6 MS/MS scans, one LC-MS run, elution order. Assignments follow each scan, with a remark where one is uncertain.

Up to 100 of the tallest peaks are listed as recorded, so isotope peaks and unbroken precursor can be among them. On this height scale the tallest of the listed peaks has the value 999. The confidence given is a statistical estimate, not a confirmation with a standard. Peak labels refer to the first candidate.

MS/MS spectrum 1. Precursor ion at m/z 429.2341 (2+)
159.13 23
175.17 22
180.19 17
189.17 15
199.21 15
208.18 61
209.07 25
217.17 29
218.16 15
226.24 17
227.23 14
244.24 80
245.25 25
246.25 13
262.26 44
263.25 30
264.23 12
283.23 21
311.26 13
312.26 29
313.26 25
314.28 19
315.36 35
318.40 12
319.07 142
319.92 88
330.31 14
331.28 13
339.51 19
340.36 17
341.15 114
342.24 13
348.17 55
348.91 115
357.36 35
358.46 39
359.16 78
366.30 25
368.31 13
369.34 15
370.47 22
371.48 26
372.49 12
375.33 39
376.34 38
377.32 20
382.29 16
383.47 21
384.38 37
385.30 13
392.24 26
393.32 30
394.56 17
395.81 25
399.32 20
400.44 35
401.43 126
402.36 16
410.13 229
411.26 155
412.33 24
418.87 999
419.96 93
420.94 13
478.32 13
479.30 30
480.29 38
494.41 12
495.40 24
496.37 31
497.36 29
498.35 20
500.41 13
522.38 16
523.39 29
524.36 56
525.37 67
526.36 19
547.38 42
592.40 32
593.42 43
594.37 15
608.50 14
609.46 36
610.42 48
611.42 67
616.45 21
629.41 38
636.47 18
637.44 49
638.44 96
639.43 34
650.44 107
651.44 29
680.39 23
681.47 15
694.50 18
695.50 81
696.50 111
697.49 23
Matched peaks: {"244.24": "b(2)+", "375.33": "b(3)+", "418.87": "parent-H2O++", "480.29": "y(4)+", "611.42": "y(5)+", "637.44": "b(5)+"}
Sequence: SRMYVAK at M+3 - likely, 80% or none of these - unlikely, 20%

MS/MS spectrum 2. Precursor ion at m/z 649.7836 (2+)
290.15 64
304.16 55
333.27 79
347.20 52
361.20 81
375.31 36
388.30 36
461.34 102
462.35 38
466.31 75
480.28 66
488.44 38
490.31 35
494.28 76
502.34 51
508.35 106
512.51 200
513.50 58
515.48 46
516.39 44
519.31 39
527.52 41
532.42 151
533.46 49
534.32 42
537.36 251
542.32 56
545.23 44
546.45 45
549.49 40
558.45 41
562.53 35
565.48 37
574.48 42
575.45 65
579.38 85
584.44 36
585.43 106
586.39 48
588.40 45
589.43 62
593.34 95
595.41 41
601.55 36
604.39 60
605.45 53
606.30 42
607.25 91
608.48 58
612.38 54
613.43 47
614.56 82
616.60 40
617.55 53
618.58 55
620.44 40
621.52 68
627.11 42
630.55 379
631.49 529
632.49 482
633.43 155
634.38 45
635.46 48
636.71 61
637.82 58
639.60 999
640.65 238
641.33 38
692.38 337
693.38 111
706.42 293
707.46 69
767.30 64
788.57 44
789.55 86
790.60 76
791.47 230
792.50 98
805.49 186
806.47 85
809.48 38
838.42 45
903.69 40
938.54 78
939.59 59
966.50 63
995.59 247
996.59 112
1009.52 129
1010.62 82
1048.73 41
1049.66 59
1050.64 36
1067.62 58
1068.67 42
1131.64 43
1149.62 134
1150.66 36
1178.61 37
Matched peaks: {"304.16": "b(2)+", "361.20": "b(3)+", "461.34": "y(4)+", "462.35": "y(4)+ isotope", "480.28": "a(4)+", "490.31": "b(4)-H2O+", "508.35": "b(4)+", "532.42": "y(5)+", "533.46": "y(5)+ isotope", "579.38": "a(5)+", "607.25": "b(5)+", "692.38": "y(6)+", "693.38": "y(6)+ isotope", "767.30": "b(6)+", "791.47": "y(7)+", "792.50": "y(7)+ isotope", "838.42": "b(7)+", "938.54": "y(8)+", "939.59": "y(8)+ isotope", "966.50": "b(8)+", "995.59": "y(9)+", "996.59": "y(9)+ isotope", "1067.62": "b(9)+", "1068.67": "b(9)+ isotope"}
Sequence: C[Carbamidomethyl]E[Methyl]GFVC[Carbamidomethyl]AQTGR - probable, 85% or none of these - unlikely, 15%
Precursor mass error: -1.3 ppm; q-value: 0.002

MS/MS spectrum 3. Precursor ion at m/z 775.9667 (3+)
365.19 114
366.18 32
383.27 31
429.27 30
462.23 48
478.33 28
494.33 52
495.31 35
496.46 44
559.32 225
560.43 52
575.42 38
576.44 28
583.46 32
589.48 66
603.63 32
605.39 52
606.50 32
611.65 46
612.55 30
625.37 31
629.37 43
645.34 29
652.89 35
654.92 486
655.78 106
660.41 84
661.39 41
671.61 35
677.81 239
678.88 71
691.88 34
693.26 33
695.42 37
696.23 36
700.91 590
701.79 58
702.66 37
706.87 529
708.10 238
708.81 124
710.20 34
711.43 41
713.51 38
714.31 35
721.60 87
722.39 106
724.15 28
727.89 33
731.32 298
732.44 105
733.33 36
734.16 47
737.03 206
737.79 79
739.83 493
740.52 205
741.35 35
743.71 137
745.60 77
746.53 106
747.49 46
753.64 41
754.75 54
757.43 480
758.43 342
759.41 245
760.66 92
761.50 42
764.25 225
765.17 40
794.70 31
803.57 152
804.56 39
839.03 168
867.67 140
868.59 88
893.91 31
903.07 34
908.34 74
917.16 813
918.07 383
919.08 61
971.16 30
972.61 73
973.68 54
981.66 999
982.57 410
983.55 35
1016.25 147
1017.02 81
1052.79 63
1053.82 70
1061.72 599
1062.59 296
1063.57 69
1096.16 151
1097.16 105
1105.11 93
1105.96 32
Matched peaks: no ion series assigned
Sequence: not identified

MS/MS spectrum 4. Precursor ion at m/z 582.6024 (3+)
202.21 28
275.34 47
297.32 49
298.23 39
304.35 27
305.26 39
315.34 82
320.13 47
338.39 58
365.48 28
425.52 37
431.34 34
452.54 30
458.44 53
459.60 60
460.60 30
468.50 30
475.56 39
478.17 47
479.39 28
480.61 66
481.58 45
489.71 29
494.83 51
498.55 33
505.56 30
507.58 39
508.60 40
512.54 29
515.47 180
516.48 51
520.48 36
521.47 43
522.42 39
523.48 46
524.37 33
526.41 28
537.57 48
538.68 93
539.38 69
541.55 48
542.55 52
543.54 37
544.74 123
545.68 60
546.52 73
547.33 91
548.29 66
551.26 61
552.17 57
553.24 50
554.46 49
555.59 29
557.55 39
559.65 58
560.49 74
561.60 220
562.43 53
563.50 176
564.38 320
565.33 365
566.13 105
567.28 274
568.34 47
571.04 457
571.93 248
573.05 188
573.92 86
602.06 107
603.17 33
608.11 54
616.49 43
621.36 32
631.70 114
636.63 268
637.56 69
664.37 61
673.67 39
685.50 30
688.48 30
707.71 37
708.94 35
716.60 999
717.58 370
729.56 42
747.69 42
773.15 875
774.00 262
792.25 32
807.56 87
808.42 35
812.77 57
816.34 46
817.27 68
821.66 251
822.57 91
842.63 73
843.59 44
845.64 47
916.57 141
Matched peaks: no ion series assigned
Sequence: none found

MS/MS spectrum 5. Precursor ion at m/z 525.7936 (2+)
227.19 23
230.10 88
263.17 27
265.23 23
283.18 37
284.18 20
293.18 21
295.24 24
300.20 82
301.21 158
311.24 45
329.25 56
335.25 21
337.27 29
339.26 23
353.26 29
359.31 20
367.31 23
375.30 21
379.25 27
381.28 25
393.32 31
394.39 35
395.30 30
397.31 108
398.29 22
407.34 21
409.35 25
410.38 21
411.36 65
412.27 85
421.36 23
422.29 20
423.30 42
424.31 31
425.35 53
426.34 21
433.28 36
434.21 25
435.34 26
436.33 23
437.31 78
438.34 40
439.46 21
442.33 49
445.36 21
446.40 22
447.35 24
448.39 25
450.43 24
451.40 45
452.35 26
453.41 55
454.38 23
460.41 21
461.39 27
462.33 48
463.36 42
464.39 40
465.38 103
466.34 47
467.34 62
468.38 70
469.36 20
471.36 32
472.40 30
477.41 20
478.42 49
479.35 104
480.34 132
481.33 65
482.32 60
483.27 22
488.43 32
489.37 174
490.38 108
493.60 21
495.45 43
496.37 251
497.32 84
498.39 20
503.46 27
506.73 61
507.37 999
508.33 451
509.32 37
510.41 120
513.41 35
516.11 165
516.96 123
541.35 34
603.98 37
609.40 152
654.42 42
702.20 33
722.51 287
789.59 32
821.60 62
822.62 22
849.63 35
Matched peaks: {"230.10": "b(2)+", "301.21": "a(3)+", "311.24": "b(3)-H2O+", "329.25": "b(3)+", "379.25": "y(3)-H2O+", "397.31": "y(3)+", "398.29": "y(3)+ isotope", "442.33": "b(4)+", "510.41": "y(4)+", "541.35": "b(5)+", "609.40": "y(5)+", "654.42": "b(6)+", "722.51": "y(6)+", "821.60": "y(7)+", "822.62": "y(7)+ isotope"}
Sequence: N[Deamidated]NVLVLYSK - likely, 75% or NN[Deamidated]VLVLYSK - unlikely, 20%

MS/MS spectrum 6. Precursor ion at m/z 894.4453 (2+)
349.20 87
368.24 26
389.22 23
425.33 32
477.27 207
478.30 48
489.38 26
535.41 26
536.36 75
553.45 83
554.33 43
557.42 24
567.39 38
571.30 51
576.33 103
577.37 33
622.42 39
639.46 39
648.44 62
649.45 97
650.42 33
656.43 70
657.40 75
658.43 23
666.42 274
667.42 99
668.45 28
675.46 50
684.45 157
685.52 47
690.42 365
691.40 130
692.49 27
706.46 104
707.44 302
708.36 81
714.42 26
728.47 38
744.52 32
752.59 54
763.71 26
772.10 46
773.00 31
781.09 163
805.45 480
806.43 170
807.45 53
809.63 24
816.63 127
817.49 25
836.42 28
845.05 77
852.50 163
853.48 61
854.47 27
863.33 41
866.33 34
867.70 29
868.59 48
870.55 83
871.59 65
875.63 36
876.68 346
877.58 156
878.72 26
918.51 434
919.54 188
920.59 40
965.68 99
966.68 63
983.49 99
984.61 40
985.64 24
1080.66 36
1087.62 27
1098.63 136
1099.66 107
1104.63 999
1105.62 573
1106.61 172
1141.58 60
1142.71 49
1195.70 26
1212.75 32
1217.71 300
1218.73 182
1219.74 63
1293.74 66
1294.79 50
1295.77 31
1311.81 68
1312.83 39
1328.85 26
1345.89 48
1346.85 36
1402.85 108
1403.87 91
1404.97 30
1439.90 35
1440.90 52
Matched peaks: {"349.20": "y(2)+", "368.24": "b(5)-H2O+", "425.33": "b(6)-H2O+", "477.27": "y(3)+", "478.30": "y(3)+ isotope", "553.45": "b(7)-H2O+", "571.30": "b(7)+", "576.33": "y(4)+", "577.37": "y(4)+ isotope", "666.42": "b(8)-H2O+", "684.45": "b(8)+", "685.52": "b(8)+ isotope", "690.42": "y(5)+", "691.40": "y(5)+ isotope", "781.09": "y(13)++", "805.45": "y(6)+", "806.43": "y(6)+ isotope", "816.63": "y(14)++", "852.50": "b(9)-H2O+", "870.55": "b(9)+", "918.51": "y(7)+", "919.54": "y(7)+ isotope", "965.68": "b(10)-H2O+", "983.49": "b(10)+", "984.61": "b(10)+ isotope", "1080.66": "b(11)-H2O+", "1087.62": "y(8)-NH3+", "1098.63": "b(11)+", "1099.66": "b(11)+ isotope", "1104.63": "y(8)+", "1105.62": "y(8)+ isotope", "1195.70": "b(12)-NH3+", "1212.75": "b(12)+", "1217.71": "y(9)+", "1218.73": "y(9)+ isotope", "1293.74": "b(13)-H2O+", "1311.81": "b(13)+", "1312.83": "b(13)+ isotope", "1402.85": "y(11)+", "1403.87": "y(11)+ isotope", "1439.90": "b(14)+"}
Sequence: VGAGTGQIWLDNVQC[Propionamide]R - likely, 75% or none of these - unlikely, 25%

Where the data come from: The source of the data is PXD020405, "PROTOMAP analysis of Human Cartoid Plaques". The sample was sourced from Homo sapiens. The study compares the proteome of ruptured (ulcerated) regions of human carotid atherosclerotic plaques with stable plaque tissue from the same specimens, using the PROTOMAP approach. 100 µg protein extract separated on 10% SDS-PAGE; each lane cut into 22 bands, in-gel trypsin digestion; label-free LC-MS/MS on LTQ or LTQ Orbitrap Velos. Sample conditions: material: carotid atherosclerotic plaque tissue; clinical group: carotid atherosclerosis; method: SDS-PAGE in-gel tryptic digest, label-free LC-MS/MS; fraction: gel band 9. Digestion of the proteins employed trypsin. Which fragmentation method? CID. MS2 resolution: low (0.5 m/z tolerance).